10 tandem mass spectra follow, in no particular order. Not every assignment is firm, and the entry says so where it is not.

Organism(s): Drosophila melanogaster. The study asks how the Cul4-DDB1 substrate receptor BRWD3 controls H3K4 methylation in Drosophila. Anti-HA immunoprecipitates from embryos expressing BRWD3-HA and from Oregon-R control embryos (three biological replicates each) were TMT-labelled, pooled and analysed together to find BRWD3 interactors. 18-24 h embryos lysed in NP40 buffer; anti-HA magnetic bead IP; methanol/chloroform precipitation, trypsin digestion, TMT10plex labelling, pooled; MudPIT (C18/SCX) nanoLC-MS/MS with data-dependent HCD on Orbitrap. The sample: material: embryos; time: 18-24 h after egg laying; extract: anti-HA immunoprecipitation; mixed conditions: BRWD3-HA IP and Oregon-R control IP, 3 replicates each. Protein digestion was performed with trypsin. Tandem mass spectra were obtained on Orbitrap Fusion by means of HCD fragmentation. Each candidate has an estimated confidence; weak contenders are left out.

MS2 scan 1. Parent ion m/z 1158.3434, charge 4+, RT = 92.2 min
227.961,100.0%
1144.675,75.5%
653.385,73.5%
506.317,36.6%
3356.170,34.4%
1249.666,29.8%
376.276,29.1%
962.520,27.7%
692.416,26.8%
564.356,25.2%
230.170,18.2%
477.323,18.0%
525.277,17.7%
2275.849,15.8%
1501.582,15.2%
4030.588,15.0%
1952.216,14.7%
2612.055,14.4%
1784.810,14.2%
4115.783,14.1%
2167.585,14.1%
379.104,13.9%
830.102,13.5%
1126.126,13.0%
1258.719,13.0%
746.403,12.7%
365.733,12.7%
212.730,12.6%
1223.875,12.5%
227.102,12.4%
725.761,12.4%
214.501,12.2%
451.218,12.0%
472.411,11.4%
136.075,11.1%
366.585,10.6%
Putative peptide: (+229.16)-YIFPPDSVTPAGSQPGGGGGGLAYNYENFTLQPELLQSTK(+229.16) picked at isotope +1 [tentative, 40%]; alternatively (+229.16)-YIFPPDSVTPAGSQPGGGGGGLAYNYEN(+0.98)FTLQPELLQSTK(+229.16) [speculative, 5%]; alternatively (+229.16)-YIFPPDSVTPAGSQPGGGGGGLAYN(+0.98)YENFTLQPELLQSTK(+229.16) [speculative, 5%]
The extra dalton could be deamidation or an isotope peak.
Fragment assignments, taking the likeliest candidate: imm. Y = 136.08 | PE internal = 227.10 | intact tag = 230.17 | y1 = 376.28 | y2 = 477.32 | b2 = 506.32 | y3 = 564.36 | b3 = 653.39 | y4 = 692.42 | b6 = 962.52 | y8 = 1144.68 | b9 = 1249.67

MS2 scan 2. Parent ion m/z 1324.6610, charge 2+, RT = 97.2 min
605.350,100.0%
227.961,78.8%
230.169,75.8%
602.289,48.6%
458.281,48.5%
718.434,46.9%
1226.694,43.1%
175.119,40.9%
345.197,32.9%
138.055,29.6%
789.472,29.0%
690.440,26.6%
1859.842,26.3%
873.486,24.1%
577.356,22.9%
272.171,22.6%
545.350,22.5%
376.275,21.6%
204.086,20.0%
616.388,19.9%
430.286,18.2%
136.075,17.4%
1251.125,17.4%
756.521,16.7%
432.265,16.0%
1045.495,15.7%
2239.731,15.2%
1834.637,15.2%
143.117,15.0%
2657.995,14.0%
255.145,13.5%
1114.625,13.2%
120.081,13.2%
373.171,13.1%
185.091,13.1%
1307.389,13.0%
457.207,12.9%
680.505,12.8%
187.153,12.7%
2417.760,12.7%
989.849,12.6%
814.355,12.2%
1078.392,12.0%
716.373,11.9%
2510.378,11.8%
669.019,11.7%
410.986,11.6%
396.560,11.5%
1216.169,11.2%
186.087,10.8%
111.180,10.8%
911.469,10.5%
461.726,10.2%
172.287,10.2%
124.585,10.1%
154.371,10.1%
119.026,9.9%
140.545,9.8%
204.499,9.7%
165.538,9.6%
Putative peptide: (+229.16)-DLFIAPPFDELDAVASDGSGEPR picked at isotope +1 [good, 90%]
PTMs: a TMT 6/10/11-plex tag on the N-terminus | Matched intensity: 45% | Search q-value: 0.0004
Fragment assignments: imm. F = 120.08 | y1 = 175.12 | intact tag = 230.17 | y2-NH3 = 255.15 | y2 = 272.17 | b1 = 345.20 | VASD internal = 373.17 | a2 = 430.29 | PPFD internal = 457.21 | b2 = 458.28 | a3 = 577.36 | y6 = 602.29 | b3 = 605.35 | a4 = 690.44 | b4 = 718.43 | b5 = 789.47 | y11 = 1045.50

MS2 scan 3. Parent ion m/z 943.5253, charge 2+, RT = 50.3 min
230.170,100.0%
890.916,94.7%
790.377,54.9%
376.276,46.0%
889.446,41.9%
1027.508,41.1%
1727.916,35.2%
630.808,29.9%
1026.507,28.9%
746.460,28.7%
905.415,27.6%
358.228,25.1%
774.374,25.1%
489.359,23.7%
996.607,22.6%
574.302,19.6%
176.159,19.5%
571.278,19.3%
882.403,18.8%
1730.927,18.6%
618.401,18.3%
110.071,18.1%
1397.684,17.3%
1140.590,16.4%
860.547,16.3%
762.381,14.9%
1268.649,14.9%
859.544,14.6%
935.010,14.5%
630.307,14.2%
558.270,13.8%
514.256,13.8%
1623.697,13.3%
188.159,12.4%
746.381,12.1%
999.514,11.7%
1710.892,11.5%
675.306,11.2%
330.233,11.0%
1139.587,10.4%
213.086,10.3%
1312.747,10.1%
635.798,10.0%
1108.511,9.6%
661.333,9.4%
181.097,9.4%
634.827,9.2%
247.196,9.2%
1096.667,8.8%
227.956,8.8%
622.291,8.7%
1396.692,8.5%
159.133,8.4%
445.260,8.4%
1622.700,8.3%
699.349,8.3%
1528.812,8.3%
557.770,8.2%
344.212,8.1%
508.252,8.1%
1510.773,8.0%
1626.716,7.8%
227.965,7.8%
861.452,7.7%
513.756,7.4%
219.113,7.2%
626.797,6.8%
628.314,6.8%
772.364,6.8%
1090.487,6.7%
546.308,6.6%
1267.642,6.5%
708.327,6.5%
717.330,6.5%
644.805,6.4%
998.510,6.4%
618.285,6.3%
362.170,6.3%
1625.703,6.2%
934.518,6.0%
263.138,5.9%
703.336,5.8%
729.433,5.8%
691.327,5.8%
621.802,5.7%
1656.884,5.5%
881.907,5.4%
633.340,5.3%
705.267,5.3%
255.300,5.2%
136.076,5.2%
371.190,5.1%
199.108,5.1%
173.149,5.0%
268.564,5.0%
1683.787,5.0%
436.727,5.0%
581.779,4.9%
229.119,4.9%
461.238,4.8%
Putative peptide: (+229.16)-QSESEVHLQEIK(+229.16) picked at isotope +1 [firm, 99%]
PTMs: a TMT 6/10/11-plex tag on the N-terminus and a TMT 6/10/11-plex tag on K12 | Matched intensity: 51% | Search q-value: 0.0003
Fragment assignments: imm. H = 110.07 | intact tag = 230.17 | a1 = 330.23 | b1 = 358.23 | LQE internal = 371.19 | y1 = 376.28 | b2 = 445.26 | y2 = 489.36 | HLQE internal = 508.25 | b7^2+ = 513.76 | b7^2+ isotope = 514.26 | a3 = 546.31 | b3 = 574.30 | y3 = 618.40 | a4 = 633.34 | b4 = 661.33 | y4-NH3 = 729.43 | b11-H2O^2+ = 746.38 | y4 = 746.46 | a5 = 762.38 | b5-H2O = 772.36 | b5 = 790.38 | y5 = 859.54 | y5 isotope = 860.55 | a6 = 861.45 | b6 = 889.45 | precursor-NH3^2+ = 934.52 | y6 = 996.61 | a7 = 998.51 | a7 isotope = 999.51 | b7 = 1026.51 | b7 isotope = 1027.51 | b8 = 1139.59 | b8 isotope = 1140.59 | b9 = 1267.64 | b9 isotope = 1268.65 | b10 = 1396.69 | b10 isotope = 1397.68

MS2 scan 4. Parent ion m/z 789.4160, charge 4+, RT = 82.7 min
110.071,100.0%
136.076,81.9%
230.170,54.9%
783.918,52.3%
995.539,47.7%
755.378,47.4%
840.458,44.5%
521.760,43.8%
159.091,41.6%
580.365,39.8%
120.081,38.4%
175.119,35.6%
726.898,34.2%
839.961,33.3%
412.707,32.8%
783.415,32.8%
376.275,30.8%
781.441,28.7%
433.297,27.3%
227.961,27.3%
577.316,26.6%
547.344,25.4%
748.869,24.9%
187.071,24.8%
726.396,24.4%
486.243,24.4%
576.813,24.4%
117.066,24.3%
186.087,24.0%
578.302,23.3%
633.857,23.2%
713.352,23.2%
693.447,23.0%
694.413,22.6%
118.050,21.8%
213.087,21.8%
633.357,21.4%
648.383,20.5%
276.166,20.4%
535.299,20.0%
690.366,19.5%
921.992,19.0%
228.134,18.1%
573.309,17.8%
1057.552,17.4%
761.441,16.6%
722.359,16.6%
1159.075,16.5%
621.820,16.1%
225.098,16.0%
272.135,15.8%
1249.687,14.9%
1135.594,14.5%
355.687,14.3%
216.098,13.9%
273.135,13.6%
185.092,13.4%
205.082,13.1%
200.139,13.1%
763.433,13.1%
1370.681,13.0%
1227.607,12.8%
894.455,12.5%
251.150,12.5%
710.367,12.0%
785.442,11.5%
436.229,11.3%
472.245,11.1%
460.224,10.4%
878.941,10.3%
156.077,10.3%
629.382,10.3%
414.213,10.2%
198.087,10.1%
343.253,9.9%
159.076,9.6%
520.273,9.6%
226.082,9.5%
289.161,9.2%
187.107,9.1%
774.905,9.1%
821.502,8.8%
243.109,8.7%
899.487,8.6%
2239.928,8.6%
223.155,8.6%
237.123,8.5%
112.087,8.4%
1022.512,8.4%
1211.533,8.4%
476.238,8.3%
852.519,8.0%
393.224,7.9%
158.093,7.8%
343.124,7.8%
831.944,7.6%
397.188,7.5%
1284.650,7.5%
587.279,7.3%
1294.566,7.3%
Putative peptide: (+229.16)-DDLHNFAISNSAIEQVM(+15.99)TTQLFGK(+229.16) picked at isotope +1 [firm, 99%]
PTMs: a TMT 6/10/11-plex tag on the N-terminus, oxidation on M17 and a TMT 6/10/11-plex tag on K24 | Matched intensity: 32% | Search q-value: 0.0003
Fragment assignments: imm. H = 110.07 | imm. F = 120.08 | intact tag = 230.17 | b4^2+ = 355.69 | y1 = 376.28 | b5^2+ = 412.71 | y2 = 433.30 | b2 = 460.22 | b6^2+ = 486.24 | b7^2+ = 521.76 | b3 = 573.31 | y8-H2O^2+ = 576.81 | y8-NH3^2+ = 577.32 | b8^2+ = 578.30 | y3 = 580.37 | b9^2+ = 621.82 | y4 = 693.45 | b4 = 710.37 | b11-H2O^2+ = 713.35 | b11^2+ = 722.36 | b12-H2O^2+ = 748.87 | y5 = 821.50 | b14^2+ = 878.94 | y14^2+ = 899.49

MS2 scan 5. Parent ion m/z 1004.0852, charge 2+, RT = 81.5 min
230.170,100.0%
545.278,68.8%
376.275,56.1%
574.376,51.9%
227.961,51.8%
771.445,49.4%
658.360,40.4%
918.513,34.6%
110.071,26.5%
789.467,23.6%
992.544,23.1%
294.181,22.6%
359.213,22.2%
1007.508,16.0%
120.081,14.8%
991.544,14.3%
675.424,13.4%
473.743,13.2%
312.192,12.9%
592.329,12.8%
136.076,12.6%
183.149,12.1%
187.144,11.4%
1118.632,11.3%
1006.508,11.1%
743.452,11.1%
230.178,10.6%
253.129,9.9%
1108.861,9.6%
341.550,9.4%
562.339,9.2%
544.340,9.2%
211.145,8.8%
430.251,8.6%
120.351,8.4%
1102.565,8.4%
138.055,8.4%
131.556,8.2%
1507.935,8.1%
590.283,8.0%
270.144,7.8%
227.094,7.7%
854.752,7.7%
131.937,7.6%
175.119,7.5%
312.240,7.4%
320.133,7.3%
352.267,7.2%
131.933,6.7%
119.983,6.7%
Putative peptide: (+229.16)-EADLIFISVNTPTK(+229.16) picked at isotope +1 [firm, 99%]
PTMs: a TMT 6/10/11-plex tag on the N-terminus and a TMT 6/10/11-plex tag on K14 | Matched intensity: 54% | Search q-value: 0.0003
Fragment assignments: imm. F = 120.08 | intact tag = 230.17 | b1 = 359.21 | y1 = 376.28 | b2 = 430.25 | b3 = 545.28 | y3 = 574.38 | b4 = 658.36 | y4 = 675.42 | a5 = 743.45 | b5 = 771.45 | y5 = 789.47 | b6 = 918.51 | b8 = 1118.63

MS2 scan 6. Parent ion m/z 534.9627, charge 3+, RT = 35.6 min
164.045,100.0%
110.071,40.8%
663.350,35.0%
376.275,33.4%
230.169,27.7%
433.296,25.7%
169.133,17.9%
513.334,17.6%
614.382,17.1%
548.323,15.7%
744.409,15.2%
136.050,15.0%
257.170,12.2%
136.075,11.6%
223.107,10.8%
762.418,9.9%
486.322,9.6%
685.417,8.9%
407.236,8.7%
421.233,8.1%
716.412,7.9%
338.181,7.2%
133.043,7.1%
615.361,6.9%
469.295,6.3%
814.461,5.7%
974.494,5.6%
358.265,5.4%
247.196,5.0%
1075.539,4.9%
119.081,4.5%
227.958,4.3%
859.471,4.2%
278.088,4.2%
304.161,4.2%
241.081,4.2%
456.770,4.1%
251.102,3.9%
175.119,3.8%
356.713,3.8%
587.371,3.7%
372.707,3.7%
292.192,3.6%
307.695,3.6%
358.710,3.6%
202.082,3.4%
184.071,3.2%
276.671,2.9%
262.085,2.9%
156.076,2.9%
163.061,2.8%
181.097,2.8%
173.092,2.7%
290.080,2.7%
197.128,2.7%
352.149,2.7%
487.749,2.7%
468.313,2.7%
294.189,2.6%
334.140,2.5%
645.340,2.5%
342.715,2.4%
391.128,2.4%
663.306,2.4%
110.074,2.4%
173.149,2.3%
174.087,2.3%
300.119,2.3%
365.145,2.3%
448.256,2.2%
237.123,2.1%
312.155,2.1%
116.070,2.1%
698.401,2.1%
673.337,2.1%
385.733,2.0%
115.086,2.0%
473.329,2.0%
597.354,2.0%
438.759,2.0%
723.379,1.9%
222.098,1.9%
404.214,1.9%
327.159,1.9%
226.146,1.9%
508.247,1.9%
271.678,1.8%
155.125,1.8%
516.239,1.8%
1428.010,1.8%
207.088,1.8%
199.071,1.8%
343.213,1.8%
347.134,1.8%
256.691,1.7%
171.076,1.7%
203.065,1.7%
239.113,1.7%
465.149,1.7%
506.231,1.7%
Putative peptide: K(+229.16)QEEPVDDGK(+229.16) [good, 95%]; alternatively (+229.16)-KQEEPVDDGK(+229.16) [speculative, 5%]
The doubt is over which residue is modified.
PTMs: a TMT 6/10/11-plex tag on K1 and a TMT 6/10/11-plex tag on K10 | Matched intensity: 33% | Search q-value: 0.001
Fragment assignments, taking the likeliest candidate: intact tag = 230.17 | PVD internal = 312.16 | y1-H2O = 358.27 | b4^2+ = 372.71 | y1 = 376.28 | b5^2+ = 421.23 | y2 = 433.30 | b2-H2O = 468.31 | b2-NH3 = 469.30 | b2 = 486.32 | y3 = 548.32 | a3 = 587.37 | b3-H2O = 597.35 | b3 = 615.36 | y4-H2O = 645.34 | y4 = 663.35 | a4 = 716.41 | b4 = 744.41 | y5 = 762.42 | y6 = 859.47

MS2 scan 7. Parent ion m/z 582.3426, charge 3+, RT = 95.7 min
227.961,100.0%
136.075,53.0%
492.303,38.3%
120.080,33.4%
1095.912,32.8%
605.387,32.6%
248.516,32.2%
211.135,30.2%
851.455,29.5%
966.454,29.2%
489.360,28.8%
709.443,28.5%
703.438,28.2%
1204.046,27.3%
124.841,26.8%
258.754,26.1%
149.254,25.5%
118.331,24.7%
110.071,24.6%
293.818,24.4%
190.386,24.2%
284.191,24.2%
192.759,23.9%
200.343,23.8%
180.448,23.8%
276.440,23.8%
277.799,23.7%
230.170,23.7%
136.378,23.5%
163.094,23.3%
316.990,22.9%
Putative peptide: (+229.16)-VYLMDAIGYLK(+229.16) picked at isotope +1 [firm, 99%]
PTMs: a TMT 6/10/11-plex tag on the N-terminus and a TMT 6/10/11-plex tag on K11 | Matched intensity: 25% | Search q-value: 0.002
Fragment assignments: imm. Y = 136.08 | intact tag = 230.17 | y2 = 489.36 | b2 = 492.30 | b3 = 605.39 | y4 = 709.44 | b5 = 851.46

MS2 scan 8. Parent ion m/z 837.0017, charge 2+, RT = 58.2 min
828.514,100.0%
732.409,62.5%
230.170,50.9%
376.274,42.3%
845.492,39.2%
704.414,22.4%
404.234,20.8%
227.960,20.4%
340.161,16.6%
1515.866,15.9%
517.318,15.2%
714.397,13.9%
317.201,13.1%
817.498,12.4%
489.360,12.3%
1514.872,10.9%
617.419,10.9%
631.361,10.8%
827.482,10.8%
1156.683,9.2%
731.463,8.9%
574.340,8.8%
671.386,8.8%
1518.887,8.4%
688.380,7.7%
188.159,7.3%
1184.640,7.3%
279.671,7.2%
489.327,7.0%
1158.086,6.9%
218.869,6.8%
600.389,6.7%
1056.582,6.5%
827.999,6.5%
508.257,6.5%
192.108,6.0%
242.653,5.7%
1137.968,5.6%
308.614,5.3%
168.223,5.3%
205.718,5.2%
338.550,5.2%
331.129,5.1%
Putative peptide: (+229.16)-SSLGGTIPNQIK(+229.16) [firm, 99%]
PTMs: a TMT 6/10/11-plex tag on the N-terminus and a TMT 6/10/11-plex tag on K12 | Matched intensity: 77% | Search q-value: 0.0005
Fragment assignments: intact tag = 230.17 | b1 = 317.20 | PNQ internal = 340.16 | y1 = 376.27 | b2 = 404.23 | a3 = 489.33 | y2 = 489.36 | b3 = 517.32 | b4 = 574.34 | y3-NH3 = 600.39 | y3 = 617.42 | b5 = 631.36 | a6 = 704.41 | b6-H2O = 714.40 | y4 = 731.46 | b6 = 732.41 | a7 = 817.50 | b7-H2O = 827.48 | precursor-H2O^2+ = 828.00 | y5 = 828.51 | b7 = 845.49 | b9 = 1056.58 | y9 = 1156.68 | b10 = 1184.64

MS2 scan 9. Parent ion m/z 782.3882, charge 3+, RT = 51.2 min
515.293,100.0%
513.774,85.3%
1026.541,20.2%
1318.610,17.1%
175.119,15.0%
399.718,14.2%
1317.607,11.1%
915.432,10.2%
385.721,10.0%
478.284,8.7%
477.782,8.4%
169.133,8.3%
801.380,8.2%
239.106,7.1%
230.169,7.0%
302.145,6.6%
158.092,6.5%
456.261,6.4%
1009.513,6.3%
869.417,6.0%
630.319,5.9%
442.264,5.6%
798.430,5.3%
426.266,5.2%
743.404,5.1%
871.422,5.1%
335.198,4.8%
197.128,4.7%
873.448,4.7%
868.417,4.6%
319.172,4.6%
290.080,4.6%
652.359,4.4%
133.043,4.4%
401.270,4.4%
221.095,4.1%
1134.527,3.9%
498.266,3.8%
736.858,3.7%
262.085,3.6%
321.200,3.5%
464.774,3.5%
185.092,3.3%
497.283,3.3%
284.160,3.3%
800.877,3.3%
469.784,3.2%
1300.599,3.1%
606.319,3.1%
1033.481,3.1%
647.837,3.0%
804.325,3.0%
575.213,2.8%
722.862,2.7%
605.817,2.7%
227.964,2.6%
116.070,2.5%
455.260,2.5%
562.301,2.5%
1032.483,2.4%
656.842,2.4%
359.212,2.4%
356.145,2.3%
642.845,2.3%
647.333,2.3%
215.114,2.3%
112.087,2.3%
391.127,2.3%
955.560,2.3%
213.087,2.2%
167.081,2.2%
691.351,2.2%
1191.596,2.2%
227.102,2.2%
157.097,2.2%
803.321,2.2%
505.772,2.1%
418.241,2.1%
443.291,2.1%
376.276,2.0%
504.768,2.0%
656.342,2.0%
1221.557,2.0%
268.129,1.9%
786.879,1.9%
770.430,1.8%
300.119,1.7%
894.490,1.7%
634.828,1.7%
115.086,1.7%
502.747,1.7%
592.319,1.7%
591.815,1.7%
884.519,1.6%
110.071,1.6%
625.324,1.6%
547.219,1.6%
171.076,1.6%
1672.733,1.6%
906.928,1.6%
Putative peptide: (+229.16)-GRPEEIDPSTC(+57.02)EIDPVSGR picked at isotope +2 [firm, 99%]
PTMs: a TMT 6/10/11-plex tag on the N-terminus and carbamidomethylation on C11 | Matched intensity: 74% | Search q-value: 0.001
Fragment assignments: imm. R-NH3 = 112.09 | imm. C(cam) = 133.04 | PS-CO internal = 157.10 | y1-NH3 = 158.09 | PS-H2O internal = 167.08 | PV-CO internal = 169.13 | y1 = 175.12 | PS internal = 185.09 | PV internal = 197.13 | DP internal = 213.09 | y2-NH3 = 215.11 | PE internal = 227.10 | intact tag = 230.17 | TC(+57.02) internal = 262.09 | PVS internal = 284.16 | C(+57.02)E internal = 290.08 | DPS internal = 300.12 | y3-NH3 = 302.15 | y3 = 319.17 | b4^2+ = 335.20 | PEE internal = 356.15 | TC(+57.02)E internal = 391.13 | b5^2+ = 399.72 | y4 = 418.24 | b2-NH3 = 426.27 | b2 = 443.29 | b6^2+ = 456.26 | y5-H2O = 497.28 | y5-NH3 = 498.27 | b7-H2O^2+ = 504.77 | b7^2+ = 513.77 | y5 = 515.29 | b8^2+ = 562.30 | PSTC(+57.02)E internal = 575.21 | b9^2+ = 605.82 | b9^2+ isotope = 606.32 | y6 = 630.32 | b10-H2O^2+ = 647.33 | b10-H2O^2+ isotope = 647.84 | b4-NH3 = 652.36 | b10^2+ = 656.34 | b10^2+ isotope = 656.84 | y7 = 743.40 | a5 = 770.43 | b5 = 798.43 | b12^2+ = 800.88 | b12^2+ isotope = 801.38 | b6-NH3 = 894.49 | b7-NH3 = 1009.51 | b7 = 1026.54 | y9 = 1032.48 | y9 isotope = 1033.48 | y12 = 1317.61 | y12 isotope = 1318.61

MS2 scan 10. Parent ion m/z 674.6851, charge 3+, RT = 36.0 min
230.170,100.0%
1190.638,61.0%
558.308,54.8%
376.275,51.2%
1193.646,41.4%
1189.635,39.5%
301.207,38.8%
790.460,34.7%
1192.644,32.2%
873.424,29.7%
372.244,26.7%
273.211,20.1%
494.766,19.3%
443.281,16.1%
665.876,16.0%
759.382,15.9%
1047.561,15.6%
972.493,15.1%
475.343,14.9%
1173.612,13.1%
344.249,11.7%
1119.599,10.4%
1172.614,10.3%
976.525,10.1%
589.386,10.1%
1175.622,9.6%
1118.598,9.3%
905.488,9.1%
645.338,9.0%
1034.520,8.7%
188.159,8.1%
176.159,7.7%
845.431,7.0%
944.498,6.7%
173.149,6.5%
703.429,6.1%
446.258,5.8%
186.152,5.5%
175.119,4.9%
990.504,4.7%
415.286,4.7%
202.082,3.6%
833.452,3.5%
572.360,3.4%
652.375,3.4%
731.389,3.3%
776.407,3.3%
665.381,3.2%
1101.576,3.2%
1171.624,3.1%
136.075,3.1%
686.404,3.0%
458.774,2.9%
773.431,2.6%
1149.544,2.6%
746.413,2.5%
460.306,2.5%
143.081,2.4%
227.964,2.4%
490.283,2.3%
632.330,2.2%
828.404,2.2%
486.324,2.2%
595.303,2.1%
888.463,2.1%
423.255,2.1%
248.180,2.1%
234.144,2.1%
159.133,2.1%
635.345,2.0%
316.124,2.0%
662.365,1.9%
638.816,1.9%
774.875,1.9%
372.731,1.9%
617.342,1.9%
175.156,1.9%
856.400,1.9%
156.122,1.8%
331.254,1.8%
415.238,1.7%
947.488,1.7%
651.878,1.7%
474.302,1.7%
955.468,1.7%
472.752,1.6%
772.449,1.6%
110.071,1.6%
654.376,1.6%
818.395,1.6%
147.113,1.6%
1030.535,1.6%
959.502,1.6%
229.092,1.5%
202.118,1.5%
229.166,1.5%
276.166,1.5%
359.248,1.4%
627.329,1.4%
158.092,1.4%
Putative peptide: (+229.16)-RPTSTTN(+0.98)SNSASNVVTR [good, 85%]
PTMs: a TMT 6/10/11-plex tag on the N-terminus and deamidation on N7 | Matched intensity: 17% | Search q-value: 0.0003
Fragment assignments: y1-NH3 = 158.09 | y1 = 175.12 | intact tag = 230.17 | y2 = 276.17 | y4 = 474.30 | b7^2+ = 494.77 | b9^2+ = 595.30 | b10^2+ = 638.82 | b4-NH3 = 654.38 | y7 = 746.41 | b5 = 772.45 | b13^2+ = 774.88 | y8 = 833.45 | y9 = 947.49 | y10 = 1034.52 | y11 = 1149.54